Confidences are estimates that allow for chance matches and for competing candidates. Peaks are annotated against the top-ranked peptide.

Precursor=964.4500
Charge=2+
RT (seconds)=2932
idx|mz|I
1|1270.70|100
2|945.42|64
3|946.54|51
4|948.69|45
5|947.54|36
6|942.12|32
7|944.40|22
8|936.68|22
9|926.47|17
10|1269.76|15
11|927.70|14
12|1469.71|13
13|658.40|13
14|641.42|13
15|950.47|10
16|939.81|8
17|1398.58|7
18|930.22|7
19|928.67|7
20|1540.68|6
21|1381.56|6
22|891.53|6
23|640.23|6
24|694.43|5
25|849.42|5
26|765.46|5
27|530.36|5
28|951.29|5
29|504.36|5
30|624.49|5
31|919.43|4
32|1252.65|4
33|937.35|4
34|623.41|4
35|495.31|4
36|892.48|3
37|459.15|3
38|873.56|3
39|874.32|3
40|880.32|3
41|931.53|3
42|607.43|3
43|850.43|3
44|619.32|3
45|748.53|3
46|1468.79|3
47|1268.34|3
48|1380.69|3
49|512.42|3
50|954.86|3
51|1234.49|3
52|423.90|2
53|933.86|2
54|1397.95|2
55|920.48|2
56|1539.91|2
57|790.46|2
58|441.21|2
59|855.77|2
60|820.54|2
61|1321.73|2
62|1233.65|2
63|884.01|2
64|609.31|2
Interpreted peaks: 441.21 is b5-H2O, 459.15 is b5, 512.42 is b6-H2O, 530.36 is b6, 640.23 is b7-H2O, 641.42 is b7-NH3, 658.40 is b7, 820.54 is y17^2, 937.35 is b10-H2O, 1252.65 is y13-H2O, 1270.70 is y13, 1380.69 is y14-H2O, 1381.56 is y14-NH3, 1398.58 is y14, 1469.71 is y15, 1540.68 is y16
Top hit: SSNVAAQPSLSDASSGSNDK(+6), 90%
PTMs: a heavy SILAC label on K20
Monoisotopic mass: 1926.8862 Da
Backbone bonds with an ion: 5 of 19
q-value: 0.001
Protein match: Guanine nucleotide-binding protein alpha-2 subunit (GPA2, P10823)
Protein positions: 103-122

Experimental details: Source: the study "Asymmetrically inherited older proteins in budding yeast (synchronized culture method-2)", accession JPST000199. Origin (species): Saccharomyces cerevisiae. The sample: run type: fraction series; material: mother cells; time: one synchronized cell cycle from virgin G1 cells; fraction: 3. The digest was prepared with trypsin. Run on LTQ Orbitrap. Fragments were measured at unit resolution, so match them within 0.5 m/z.